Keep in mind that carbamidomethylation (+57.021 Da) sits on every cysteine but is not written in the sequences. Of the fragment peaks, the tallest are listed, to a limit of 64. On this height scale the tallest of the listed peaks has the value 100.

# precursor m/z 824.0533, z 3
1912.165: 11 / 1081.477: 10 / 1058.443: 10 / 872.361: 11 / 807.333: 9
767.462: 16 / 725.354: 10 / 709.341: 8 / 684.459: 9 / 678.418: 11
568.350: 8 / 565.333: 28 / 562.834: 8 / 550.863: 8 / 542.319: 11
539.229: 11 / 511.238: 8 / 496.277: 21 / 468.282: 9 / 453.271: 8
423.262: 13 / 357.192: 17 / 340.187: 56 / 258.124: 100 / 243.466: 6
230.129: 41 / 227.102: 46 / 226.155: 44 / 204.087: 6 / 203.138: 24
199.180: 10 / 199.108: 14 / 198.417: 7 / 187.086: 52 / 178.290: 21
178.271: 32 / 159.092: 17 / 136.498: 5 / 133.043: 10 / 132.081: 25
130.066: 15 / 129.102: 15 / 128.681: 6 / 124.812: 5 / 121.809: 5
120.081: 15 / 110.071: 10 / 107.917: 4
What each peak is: imm. H 110.07, imm. F 120.08, imm. C(cam) 133.04, imm. W 159.09, y2 203.14, a2 230.13, b2 258.12, internal-PEL 340.19, b3 357.19, internal-PELL 453.27, internal-KPEL 468.28, y5 542.32, internal-PKPEL 565.33, internal-PKPELL 678.42, y7 767.46, b9 1081.48
Candidate: AWVWNTHADFADECPKPELLA (90%)
Modifications: only the fixed ones
Chemical formula: C113H160N28O33S
Matched intensity: 45%
Bonds covered: 6 of 20
Protein: Ran-specific GTPase-activating protein (RANBP1, P43487)
Protein's organism: Homo sapiens
Cleavage: one end was not made by the enzyme

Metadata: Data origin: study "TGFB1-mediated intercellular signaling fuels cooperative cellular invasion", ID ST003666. This one is from Homo sapiens. Sample details: material: conditioned medium; strain: follower subpopulation. Proteins were digested with trypsin. Measured on Thermo Orbitrap Fusion Lumos Tribrid (HCD).